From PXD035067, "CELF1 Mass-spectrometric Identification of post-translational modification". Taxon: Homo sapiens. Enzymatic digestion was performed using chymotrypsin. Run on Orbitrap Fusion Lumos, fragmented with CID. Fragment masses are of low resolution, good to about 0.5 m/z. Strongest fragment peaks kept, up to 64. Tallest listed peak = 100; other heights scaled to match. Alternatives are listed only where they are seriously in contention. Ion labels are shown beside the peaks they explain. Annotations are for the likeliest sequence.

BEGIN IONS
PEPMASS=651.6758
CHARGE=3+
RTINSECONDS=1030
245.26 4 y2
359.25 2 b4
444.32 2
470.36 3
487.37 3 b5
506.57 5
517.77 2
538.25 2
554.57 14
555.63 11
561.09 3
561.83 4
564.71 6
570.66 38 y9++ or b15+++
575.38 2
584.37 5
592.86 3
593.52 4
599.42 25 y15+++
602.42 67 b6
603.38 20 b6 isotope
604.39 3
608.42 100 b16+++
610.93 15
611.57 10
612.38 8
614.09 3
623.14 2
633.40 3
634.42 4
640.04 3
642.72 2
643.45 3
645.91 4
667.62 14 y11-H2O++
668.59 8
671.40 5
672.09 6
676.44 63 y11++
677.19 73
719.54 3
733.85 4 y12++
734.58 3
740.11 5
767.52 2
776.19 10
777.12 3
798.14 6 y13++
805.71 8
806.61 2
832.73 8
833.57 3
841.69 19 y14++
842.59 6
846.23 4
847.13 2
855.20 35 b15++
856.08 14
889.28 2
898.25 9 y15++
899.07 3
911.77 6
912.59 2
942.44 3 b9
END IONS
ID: SALSKDPNEKRDHMVLL
Match confidence: 0.99
Modifications: none
Chemical formula: C83H141N25O27S
Calculated monoisotopic mass: 1952.0149 Da
Error: -4.8 ppm
Matched intensity: 57%
Taxon: Aequorea victoria
Measured neutral mass: 1952.006 Da
Termini: one end was not made by the enzyme
Stretches of unproven order: S1-A2, P7-E9, K10-V15